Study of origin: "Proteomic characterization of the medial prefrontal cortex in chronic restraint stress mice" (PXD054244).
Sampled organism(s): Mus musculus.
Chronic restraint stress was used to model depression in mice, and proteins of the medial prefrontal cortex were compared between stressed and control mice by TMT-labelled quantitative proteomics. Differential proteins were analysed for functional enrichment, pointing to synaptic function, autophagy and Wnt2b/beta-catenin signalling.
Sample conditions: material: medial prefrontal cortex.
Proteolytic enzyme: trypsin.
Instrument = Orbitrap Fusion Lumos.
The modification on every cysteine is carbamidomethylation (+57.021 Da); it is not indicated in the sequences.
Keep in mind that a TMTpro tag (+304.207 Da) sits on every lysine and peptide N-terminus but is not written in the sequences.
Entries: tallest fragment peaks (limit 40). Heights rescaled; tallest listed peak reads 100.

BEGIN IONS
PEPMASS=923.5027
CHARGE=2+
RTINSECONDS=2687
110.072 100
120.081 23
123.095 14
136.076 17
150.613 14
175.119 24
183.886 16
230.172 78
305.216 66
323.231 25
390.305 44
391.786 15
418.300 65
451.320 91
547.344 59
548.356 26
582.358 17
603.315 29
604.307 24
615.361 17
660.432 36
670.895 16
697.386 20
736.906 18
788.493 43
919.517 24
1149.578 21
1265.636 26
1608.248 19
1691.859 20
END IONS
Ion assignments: 451.320 is y(1) +K | 582.358 is y(2) +M | 697.386 is y(3) +D | 418.300 is b(1) +L | 547.344 is b(2) +E | 660.432 is b(3) +L | 788.493 is b(4) +Q | 919.517 is b(5) +M | 390.305 is a(1) | 305.216 is intact tag
Match: LELQMTEDMK 99%
Mods: only the fixed ones
Elemental formula: C67[13C]14H138N14[15N]4O25S2
Theoretical neutral mass: 1844.9873 Da
Intensity explained: 46%
Protein's organism: Mus musculus
Order not shown by the fragments: T6-E7